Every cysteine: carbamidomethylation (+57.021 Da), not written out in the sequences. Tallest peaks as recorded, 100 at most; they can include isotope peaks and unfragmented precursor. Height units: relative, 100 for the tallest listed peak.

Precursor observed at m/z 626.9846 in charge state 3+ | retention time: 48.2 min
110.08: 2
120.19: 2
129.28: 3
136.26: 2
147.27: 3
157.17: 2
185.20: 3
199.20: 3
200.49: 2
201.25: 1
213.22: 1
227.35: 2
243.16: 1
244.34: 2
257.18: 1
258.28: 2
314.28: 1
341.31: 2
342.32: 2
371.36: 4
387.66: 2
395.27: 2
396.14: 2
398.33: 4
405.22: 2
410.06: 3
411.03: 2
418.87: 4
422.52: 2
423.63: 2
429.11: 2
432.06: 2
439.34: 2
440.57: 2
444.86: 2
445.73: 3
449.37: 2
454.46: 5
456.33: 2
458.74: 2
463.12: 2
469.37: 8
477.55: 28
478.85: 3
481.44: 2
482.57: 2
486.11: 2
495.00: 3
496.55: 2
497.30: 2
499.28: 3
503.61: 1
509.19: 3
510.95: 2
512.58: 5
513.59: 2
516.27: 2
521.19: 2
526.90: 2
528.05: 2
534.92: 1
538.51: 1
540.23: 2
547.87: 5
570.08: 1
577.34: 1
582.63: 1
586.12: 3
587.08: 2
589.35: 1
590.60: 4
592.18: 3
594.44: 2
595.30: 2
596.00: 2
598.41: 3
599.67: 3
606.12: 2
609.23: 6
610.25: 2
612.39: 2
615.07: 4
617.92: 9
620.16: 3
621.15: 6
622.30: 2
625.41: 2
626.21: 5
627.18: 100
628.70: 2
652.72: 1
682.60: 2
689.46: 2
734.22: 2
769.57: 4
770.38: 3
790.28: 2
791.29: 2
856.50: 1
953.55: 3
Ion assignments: 110.08 imm. H, 120.19 imm. F, 129.28 y1-H2O, 147.27 y1, 395.27 y3, 398.33 b3, 454.46 b9-H2O++, 469.37 b4, 477.55 y9++, 682.60 y6, 769.57 y7, 856.50 y8, 953.55 y9
Top candidate: IFHAPNSSAPSSSLSTFK as its M+1 isotope - probable
PTMs: none | Calculated monoisotopic mass: 1876.9319 Da | From protein: Activity-dependent neuroprotector homeobox protein (Adnp, Q9Z103) | Protein positions: 127-144 | Species: Mus musculus | Observed mass: 1877.932 Da (M+1 peak) | Order not shown by the fragments: I1-H3, P5-A9, S13-S15, T16-F17

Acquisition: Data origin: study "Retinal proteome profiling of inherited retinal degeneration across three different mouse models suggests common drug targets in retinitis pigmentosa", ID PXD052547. organism=Mus musculus. Sample conditions: material: retina; genotype: RhoP23H/WT heterozygous; health: retinitis pigmentosa model (autosomal dominant). Protease: trypsin. The measurements used Orbitrap Fusion Lumos as the mass spectrometer and HCD for fragmentation. Fragment tolerance: 0.5 m/z.